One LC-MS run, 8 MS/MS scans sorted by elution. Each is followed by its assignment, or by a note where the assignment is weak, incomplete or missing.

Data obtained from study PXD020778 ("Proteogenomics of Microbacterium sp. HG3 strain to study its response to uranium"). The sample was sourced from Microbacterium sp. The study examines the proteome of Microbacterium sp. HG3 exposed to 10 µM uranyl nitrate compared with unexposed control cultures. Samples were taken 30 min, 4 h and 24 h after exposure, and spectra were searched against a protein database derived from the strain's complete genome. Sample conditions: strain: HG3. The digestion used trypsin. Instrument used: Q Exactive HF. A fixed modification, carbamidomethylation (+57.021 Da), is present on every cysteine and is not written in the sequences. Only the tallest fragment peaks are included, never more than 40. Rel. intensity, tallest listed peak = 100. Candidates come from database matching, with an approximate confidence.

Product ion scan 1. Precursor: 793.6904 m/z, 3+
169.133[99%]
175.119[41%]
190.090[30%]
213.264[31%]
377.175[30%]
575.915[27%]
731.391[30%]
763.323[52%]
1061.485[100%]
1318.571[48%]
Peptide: RSSAESIDGSAPVETEGVDDSDR 60%
Peak identities:
b11	1061.485
y7	763.323
y12	1318.571
y1	175.119
y3	377.175

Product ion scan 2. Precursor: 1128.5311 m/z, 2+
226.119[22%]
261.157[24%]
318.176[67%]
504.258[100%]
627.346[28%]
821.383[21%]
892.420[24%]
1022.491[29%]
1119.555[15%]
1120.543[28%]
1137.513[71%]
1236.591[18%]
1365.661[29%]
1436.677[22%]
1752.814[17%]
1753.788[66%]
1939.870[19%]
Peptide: LLERDHEEDVQASTEWGNK 90%; else LLERDHEEDVQSATEWGNK 10%
More than one peptide fits the precursor and some of the fragments.
Modified residues: none
Molecular formula: C95H146N28O36
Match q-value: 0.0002
Residues the ladder does not order: L1-D5, H6-E8, S13-E15, N18-K19
Peak identities under the best match:
y4	504.258
b9	1137.513
y3	318.176
b8	1022.491
b5	627.346
y2	261.157
y8	892.420
y7	821.383
b10	1236.591
b15	1752.814
y10	1119.555

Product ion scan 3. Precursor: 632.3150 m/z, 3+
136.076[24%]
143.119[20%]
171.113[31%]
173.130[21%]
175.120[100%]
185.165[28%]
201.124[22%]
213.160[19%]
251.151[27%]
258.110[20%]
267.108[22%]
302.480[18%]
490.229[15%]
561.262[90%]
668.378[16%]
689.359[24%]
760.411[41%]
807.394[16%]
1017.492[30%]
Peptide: VALHEADAAADAAKAEADR 90%
Modified residues: none
Molecular formula: C78H127N25O30
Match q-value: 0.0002
Residues the ladder does not order: V1-A2, L3-A8, A10-A13, E16-D18
Peak identities:
y1	175.120
y5	561.262
b2	171.113
y10	1017.492
int. LH	251.151
y6	689.359
int. HE	267.108
int. ADA	258.110
a2	143.119
b8	807.394
y4	490.229

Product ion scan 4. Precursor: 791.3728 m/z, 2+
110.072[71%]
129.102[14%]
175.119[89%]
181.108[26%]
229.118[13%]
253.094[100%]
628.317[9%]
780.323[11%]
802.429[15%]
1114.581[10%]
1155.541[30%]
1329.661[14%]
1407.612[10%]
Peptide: HDPTDVDWLGRDR 90%
Modified residues: none
Molecular formula: C67H100N22O23
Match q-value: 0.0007
Residues the ladder does not order: H1-D2, P3-D7, W8-D12
Peak identities:
b2	253.094
y1	175.119
imm(H)	110.072
y6	802.429
y11	1329.661
b7	780.323
b12	1407.612

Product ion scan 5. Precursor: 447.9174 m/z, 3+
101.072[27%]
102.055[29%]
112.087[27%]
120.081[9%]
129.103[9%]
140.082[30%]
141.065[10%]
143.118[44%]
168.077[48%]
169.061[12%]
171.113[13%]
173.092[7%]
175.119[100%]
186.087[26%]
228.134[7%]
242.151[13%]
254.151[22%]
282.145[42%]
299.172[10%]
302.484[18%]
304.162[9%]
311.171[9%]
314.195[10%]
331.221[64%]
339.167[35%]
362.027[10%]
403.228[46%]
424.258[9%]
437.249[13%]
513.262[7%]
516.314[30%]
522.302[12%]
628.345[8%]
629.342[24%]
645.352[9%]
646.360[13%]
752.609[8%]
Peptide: IQEALAAELVER 99%
Modified residues: none
Molecular formula: C58H100N16O20
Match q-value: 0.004
Residues the ladder does not order: I1-Q2, E3-A7
Peak identities:
y1	175.119
y3	403.228
y4	516.314
imm(E)	102.055
imm(R-NH3)	112.087
imm(Q)	101.072
b2	242.151
y5	645.352
y2	304.162

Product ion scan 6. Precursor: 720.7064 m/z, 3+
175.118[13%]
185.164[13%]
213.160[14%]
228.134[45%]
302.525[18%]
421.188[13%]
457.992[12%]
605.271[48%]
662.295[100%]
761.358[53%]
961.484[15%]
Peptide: LNLEVGDGEFLVLVGPSGCGK 65%; else LNLDVADGEFLVLVGPSGCGK 25%
More than one peptide fits the precursor and some of the fragments.
Peak identities under the best match:
y7	662.295
y8	761.358
y6	605.271
b2	228.134
int. LV	213.160
y4	421.188
int. LV-CO	185.164

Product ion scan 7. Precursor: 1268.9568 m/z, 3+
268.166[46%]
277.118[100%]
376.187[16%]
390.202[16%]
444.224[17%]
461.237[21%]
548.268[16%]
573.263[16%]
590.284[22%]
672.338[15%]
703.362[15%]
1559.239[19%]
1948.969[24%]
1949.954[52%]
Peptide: FEVTAAAPVAVAGAAGGAGAAEAEEEKDSFDVILEAAGDK 60%
Peak identities:
b2	277.118
int. APV	268.166
y6	590.284
y5	461.237
b3	376.187
b5	548.268
y4	390.202
b7-H2O	672.338
y7	703.362

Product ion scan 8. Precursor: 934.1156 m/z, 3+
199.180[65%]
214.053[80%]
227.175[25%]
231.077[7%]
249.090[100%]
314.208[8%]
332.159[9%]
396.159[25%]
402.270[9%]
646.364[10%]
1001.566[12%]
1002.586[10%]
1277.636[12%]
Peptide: TM[Oxidation]FMDLETLEWRDDILEAFGVPR 60%
Peak identities:
b2	249.090
int. IL-CO	199.180
b3	396.159
int. IL	227.175
y9	1001.566
y6	646.364
b3-CH4SO	332.159
b2-H2O	231.077